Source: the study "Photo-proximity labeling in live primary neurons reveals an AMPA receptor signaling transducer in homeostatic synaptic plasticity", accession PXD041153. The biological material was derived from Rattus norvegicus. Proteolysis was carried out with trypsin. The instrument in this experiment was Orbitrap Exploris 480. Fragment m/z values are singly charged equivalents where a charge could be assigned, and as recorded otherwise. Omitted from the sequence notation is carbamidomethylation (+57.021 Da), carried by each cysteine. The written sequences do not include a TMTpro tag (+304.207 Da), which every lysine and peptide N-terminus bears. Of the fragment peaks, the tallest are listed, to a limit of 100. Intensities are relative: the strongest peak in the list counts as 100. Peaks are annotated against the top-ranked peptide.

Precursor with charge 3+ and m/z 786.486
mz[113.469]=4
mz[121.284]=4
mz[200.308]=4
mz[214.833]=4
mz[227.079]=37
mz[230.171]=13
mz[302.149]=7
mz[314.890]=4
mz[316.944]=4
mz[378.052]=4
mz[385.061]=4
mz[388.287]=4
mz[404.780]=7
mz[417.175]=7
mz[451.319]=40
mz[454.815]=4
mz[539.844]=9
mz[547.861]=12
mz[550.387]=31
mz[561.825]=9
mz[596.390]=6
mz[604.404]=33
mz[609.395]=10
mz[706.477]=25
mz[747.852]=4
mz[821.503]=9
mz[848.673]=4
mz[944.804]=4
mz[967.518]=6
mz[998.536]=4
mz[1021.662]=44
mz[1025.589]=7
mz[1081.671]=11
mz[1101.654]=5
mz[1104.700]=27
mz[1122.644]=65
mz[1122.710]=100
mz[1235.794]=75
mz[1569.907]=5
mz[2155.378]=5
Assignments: 451.319 y1, 550.387 y2, 706.477 y4, 821.503 y5, 1025.589 y7, 1122.644 y8, 561.825 y8^2, 404.780 b2^2, 1021.662 b4, 1122.710 b5, 1235.794 b6, 1104.700 b5-18, 609.395 b6-18^2, 302.149 int(PGF), 417.175 int(PGFD)
Top hit: AKVNTIPGFDGVVK
Estimated probability: 0.99
Modified residues: only the fixed ones | Elemental formula: C90[13C]21H184N20[15N]6O28 | Monoisotopic mass: 2356.4300 Da | Bonds covered: 9 of 13 | Protein: Propionyl-CoA carboxylase alpha chain, mitochondrial (Pcca, A0A8I6A8G9) | Position in protein: 198-211 | Neutral mass: 2356.436 Da | Order taken from the database: A1-K2, V3-N4, G8-F9, G11-V12